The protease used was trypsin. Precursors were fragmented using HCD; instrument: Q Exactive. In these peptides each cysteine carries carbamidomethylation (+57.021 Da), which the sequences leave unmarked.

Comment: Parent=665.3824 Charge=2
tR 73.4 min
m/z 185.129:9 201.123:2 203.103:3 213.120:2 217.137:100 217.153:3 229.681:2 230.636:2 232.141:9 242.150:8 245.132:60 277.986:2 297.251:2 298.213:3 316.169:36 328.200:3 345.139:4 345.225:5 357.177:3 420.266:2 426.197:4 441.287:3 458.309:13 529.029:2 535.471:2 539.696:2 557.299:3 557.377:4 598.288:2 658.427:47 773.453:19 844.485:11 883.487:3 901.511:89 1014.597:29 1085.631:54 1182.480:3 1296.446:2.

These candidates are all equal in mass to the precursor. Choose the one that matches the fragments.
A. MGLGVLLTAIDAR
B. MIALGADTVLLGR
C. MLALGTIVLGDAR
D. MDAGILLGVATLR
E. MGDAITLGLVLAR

Candidate B.

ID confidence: secure, 99%
Labelled peaks: 217.137 a2+, 901.511 y9+, 245.132 b2+, 1085.631 y11+, 658.427 y6+, 316.169 b3+, 1014.597 y10+, 773.453 y7+, 458.309 y4+, 844.485 y8+, 185.129 int. IA, 232.141 y2+, 242.150 int. ALG, 345.225 y3+, 557.377 y5+, 345.139 int. GADT, 441.287 y4-NH3+, 357.177 int. LGAD, 328.200 y3-NH3+, 298.213 int. IAL, 201.123 int. TV